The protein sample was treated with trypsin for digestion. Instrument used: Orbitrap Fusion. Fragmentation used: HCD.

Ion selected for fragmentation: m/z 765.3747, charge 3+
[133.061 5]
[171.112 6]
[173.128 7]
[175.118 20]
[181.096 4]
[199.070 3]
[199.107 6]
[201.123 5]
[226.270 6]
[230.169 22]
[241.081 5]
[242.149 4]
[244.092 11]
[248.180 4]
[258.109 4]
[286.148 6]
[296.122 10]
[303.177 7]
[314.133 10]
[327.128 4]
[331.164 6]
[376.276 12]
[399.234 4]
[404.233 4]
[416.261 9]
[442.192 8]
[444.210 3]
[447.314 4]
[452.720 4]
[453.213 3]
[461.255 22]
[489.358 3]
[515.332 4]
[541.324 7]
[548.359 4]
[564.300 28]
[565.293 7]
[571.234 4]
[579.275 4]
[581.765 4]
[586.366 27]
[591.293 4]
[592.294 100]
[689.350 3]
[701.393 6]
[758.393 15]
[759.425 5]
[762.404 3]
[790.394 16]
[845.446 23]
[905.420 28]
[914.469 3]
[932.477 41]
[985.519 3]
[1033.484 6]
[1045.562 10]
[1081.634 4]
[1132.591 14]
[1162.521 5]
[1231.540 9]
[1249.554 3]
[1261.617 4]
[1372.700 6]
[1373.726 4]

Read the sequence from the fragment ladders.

A precursor at m/z 765.3747 with charge 3+ means a neutral mass of 2293.102 Da.

y series (read from the C-terminus; start 19.018, water plus a proton):
y1 175.118: +156.100 = R
y2 303.177: +128.059 = Q
y3 416.261: +113.084 = L/I
y4 515.332: +99.071 = V
y5 586.366: +71.034 = A
y6 701.393: +115.027 = D
y8 845.446: +144.053 = a mass that would fit G + S
y9 932.477: +87.031 = S
y10 1045.562: +113.085 = L/I
y11 1132.591: +87.029 = S
MH+ - last y ion: 1161.52 = an unread stretch

b series | from N-terminus | start H+ (1.007):
b2 404.233: +403.226 = a gap consistent with S + S, after taking off the terminal +229.16
b3 461.255: +57.022 = G
b4 592.294: +131.039 = M
b5 689.350: +97.056 = P
b6 790.394: +101.044 = T
b7 905.420: +115.026 = D
b8 1033.484: +128.064 = Q
b9 1162.521: +129.037 = E
b10 1249.554: +87.033 = S

So far the sequence reads <403.226>GMPTDQESLS<144.053>DAVLQR, with masses in place of the unread parts. Read L as L or I.

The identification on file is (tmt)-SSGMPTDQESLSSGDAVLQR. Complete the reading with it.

403.226 Da is (tmt)-SS, whose residues add up to 403.227.
144.053 Da is SG, whose residues add up to 144.053.
Its calculated mass is 2293.106 Da, and the precursor gives 2293.102.

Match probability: 99%
Assigned peaks:
* 175.118 = y1
* 303.177 = y2
* 416.261 = y3
* 515.332 = y4
* 586.366 = y5
* 701.393 = y6
* 845.446 = y8
* 932.477 = y9
* 1045.562 = y10
* 1132.591 = y11
* 404.233 = b2
* 461.255 = b3
* 592.294 = b4
* 689.350 = b5
* 790.394 = b6
* 905.420 = b7
* 1033.484 = b8
* 1162.521 = b9
* 1249.554 = b10
* 286.148 = y2-NH3
* 399.234 = y3-NH3
* 914.469 = y9-H2O
* 1231.540 = b10-H2O
* 564.300 = a4
* 762.404 = a6
* 171.112 = int. AV
* 173.128 = int. SL-CO
* 181.096 = int. PT-H2O
* 199.107 = int. PT
* 201.123 = int. SL
* 242.149 = int. LQ
* 244.092 = int. DQ
* 258.109 = int. QE
* 296.122 = int. PTD-H2O
* 314.133 = int. PTD
* 442.192 = int. PTDQ
* 571.234 = int. PTDQE
* 230.169 = cleaved tag